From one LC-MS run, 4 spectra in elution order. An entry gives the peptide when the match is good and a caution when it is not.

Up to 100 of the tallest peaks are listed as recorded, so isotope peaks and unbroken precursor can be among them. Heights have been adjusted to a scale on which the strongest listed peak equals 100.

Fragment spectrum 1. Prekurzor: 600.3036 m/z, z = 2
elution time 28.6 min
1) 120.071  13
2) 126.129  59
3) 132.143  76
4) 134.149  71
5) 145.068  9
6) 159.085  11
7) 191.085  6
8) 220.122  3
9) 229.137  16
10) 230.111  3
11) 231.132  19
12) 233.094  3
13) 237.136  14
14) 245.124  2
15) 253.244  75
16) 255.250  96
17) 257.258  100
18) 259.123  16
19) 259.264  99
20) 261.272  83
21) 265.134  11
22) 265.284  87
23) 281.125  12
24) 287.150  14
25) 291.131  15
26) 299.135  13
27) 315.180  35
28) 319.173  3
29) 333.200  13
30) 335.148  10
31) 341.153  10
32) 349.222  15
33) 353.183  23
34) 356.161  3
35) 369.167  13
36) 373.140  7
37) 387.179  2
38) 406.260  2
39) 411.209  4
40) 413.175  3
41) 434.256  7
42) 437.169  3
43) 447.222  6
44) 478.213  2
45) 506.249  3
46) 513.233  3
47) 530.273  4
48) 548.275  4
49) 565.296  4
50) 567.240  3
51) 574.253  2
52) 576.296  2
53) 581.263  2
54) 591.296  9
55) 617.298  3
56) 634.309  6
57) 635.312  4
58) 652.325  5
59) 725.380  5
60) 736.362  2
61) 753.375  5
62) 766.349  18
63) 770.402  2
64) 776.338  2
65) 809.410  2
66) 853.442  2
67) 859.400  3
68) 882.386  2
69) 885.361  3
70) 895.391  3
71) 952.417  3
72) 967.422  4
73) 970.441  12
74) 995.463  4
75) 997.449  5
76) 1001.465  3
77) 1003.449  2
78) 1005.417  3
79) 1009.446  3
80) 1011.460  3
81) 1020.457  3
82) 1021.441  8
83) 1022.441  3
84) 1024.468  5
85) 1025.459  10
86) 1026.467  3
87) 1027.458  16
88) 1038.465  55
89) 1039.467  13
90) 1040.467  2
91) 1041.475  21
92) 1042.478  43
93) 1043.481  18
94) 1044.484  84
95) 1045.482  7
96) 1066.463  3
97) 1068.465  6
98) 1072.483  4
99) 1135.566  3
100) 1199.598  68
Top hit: [+304.2071]-EMSTQGSR
Match confidence: 0.30
Lower-ranked matches: none of these 0.70
Interpreted peaks:
y3 319.173
y5 548.275
y7 766.349
b1 434.256
b2 565.296
b3 652.325
b4 753.375
y2-NH3 245.124
y6-H2O 617.298
a1 406.260
a4 725.380
p-H2O^2 591.296
p 1199.598
tag reporter 126.129
tag reporter 132.143
tag reporter 134.149

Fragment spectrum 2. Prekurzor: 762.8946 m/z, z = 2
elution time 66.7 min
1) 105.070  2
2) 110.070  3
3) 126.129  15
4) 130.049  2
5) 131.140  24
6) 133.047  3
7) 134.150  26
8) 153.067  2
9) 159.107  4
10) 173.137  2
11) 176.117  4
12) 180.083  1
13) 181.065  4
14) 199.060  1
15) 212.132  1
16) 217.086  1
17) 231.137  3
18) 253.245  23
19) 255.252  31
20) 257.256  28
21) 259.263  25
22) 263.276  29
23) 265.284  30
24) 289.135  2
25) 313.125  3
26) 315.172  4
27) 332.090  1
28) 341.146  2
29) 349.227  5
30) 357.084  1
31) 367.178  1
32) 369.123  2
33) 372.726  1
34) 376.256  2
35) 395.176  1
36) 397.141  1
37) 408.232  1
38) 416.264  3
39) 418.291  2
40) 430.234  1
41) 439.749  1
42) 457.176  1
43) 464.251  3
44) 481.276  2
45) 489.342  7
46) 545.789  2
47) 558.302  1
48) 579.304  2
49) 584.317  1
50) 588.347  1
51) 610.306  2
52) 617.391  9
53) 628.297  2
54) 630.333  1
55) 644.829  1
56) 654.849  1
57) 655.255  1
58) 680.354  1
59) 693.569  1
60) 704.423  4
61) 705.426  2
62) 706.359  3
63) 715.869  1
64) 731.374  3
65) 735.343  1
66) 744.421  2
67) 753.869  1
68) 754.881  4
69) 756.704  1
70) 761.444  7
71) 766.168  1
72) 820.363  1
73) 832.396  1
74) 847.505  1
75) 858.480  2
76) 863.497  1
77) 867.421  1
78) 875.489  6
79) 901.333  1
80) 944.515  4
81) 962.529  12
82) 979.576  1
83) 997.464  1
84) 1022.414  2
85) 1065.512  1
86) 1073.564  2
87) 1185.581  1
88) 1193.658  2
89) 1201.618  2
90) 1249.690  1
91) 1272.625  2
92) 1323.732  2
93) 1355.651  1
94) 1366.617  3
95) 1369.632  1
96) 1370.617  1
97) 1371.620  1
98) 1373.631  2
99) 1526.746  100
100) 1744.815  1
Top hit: none found

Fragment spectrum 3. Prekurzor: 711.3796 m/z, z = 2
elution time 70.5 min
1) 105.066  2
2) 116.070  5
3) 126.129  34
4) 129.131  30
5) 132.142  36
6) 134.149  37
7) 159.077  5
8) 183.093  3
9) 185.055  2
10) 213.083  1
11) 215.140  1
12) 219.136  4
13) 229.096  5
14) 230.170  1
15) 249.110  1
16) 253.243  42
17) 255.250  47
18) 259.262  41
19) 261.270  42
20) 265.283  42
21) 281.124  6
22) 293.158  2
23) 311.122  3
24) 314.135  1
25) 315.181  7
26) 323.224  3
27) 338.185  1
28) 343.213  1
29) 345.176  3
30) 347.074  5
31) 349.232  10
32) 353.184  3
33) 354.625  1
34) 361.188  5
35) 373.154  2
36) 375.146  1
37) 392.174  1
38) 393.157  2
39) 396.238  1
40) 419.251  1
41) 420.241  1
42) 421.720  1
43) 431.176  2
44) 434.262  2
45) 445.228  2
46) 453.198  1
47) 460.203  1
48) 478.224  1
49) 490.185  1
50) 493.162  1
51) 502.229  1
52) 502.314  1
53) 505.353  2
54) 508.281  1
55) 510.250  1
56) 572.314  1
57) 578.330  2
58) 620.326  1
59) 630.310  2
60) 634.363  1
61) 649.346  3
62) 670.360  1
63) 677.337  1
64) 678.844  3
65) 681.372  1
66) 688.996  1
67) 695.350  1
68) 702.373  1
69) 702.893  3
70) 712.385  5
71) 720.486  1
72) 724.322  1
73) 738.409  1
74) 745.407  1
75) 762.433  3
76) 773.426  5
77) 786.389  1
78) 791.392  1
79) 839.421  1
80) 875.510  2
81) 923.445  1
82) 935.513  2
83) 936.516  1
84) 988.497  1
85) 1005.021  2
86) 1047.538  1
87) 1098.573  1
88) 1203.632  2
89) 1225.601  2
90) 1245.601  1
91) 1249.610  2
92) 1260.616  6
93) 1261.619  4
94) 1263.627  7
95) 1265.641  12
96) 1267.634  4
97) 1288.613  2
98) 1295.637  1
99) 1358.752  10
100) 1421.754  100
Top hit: no confident match

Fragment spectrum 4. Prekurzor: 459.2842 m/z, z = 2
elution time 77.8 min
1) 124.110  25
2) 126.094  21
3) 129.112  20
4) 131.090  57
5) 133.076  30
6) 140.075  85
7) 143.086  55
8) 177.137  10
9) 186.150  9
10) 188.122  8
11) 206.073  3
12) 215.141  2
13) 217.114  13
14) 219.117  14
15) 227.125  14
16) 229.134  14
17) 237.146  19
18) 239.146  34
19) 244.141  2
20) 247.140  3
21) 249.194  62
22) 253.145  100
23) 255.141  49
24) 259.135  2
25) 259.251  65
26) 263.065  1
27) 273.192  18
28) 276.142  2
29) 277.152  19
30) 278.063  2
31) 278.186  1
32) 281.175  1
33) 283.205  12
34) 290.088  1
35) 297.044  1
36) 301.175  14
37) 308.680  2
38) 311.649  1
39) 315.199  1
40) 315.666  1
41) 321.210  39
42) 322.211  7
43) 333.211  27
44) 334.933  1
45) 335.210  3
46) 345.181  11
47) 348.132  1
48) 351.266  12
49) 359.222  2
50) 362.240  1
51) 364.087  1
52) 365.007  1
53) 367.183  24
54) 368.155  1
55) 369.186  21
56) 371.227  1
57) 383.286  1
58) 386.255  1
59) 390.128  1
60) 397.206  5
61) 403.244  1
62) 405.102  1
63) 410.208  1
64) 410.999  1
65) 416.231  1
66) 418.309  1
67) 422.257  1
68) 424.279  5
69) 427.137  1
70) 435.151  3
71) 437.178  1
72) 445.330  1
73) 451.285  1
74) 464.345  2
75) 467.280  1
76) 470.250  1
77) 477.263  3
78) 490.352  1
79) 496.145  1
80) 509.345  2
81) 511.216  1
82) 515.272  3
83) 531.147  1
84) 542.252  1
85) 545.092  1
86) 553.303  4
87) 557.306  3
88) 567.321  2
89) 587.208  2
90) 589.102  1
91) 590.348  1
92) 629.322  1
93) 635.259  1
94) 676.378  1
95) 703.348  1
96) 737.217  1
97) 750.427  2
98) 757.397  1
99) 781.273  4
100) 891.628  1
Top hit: unassigned

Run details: Organism(s): Cricetulus griseus. Digestion protease: trypsin. Which instrument? timsTOF Pro.